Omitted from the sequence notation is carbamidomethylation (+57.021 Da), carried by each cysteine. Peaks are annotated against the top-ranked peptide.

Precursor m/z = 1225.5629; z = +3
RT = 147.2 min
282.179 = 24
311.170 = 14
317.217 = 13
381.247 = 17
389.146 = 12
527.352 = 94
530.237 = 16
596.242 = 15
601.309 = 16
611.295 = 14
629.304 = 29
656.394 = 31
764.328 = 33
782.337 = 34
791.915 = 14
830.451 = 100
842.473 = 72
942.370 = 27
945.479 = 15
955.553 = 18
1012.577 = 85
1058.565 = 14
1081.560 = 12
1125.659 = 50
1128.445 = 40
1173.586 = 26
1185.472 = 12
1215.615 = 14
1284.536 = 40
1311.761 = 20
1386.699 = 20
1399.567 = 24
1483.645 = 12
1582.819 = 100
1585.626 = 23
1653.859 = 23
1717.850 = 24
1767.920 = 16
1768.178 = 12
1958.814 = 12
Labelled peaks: 282.179 -> int PLA, 317.217 -> y3, 381.247 -> int PLAV, 389.146 -> int LCD, 527.352 -> y5, 596.242 -> b5, 656.394 -> y6, 764.328 -> b7-H2O, 782.337 -> b7, 842.473 -> y7, 942.370 -> b8, 955.553 -> y8, 1012.577 -> y9, 1125.659 -> y10, 1128.445 -> b9, 1185.472 -> b10, 1284.536 -> b11, 1311.761 -> y12, 1399.567 -> b12, 1585.626 -> b14, 1717.850 -> y15
Likeliest peptide: HTQDNSVCWGVDGETGTLCDMSVLGIWEPLAVK
Certainty: 0.99
PTMs: only the fixed ones | Formula: C158H244N42O53S3 | Calculated monoisotopic mass: 3673.6851 Da | Bonds covered: 17 of 32 | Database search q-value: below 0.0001 | Source protein: T-complex protein 1 subunit gamma (CCT3, A0A671URF2) | Precursor neutral mass: 3673.667 Da | Order taken from the database: H1-N5, S6-V7, G13-E14, T15-L18, C19-M21, S22-V23, P29-L30, A31-K33

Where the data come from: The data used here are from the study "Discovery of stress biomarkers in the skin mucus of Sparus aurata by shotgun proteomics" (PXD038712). organism=Sparus aurata. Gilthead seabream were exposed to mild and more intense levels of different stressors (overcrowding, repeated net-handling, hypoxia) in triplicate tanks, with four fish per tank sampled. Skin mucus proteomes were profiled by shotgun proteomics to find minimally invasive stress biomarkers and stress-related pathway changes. Sample conditions: material: skin mucus; treatment: repeated net-handling. Enzyme used for proteolysis: trypsin. For these measurements the instrument was Q Exactive.